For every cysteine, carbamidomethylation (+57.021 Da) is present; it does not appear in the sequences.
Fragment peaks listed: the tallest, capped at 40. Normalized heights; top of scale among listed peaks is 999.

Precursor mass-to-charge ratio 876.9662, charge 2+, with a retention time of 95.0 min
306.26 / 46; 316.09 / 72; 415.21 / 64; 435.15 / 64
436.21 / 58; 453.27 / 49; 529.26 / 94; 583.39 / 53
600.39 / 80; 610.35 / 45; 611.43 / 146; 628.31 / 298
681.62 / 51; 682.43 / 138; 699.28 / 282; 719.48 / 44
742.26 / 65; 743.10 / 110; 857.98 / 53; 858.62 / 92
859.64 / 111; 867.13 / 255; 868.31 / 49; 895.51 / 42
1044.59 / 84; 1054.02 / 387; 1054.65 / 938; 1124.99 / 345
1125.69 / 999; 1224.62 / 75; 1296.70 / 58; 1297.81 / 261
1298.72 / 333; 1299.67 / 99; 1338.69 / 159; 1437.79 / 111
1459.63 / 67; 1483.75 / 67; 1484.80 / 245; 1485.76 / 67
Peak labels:
  1054.65 y9
  1125.69 y10 +A
  1224.62 y11 +V
  1338.69 y12 +N
  1437.79 y13 +V
  719.48 y13++
  316.09 b2 +WE
  415.21 b3 +V
  529.26 b4 +N
  628.31 b5 +V
  699.28 b6 +A
  610.35 b5-H2O
  682.43 b6-NH3
  600.39 a5
Matches:
- WEVNVAPESTVLQFK[Label:13C(6)], 90%
Formula: C75[13C]6H123N19O24; Calculated mass: 1751.9190 Da; Intensity explained: 51%; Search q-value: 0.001; Protein's organism: Saccharomyces cerevisiae; Order taken from the database: W1-E2, P7-K15

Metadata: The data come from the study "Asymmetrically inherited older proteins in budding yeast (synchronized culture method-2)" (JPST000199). Sample: Saccharomyces cerevisiae. Conditions of this sample: run type: fraction series; material: daughter cells; time: one synchronized cell cycle from virgin G1 cells; fraction: 4. The protein sample was treated with trypsin for digestion. Instrument for these spectra: LTQ Orbitrap. Low-resolution MS/MS; allow 0.5 m/z on fragment masses.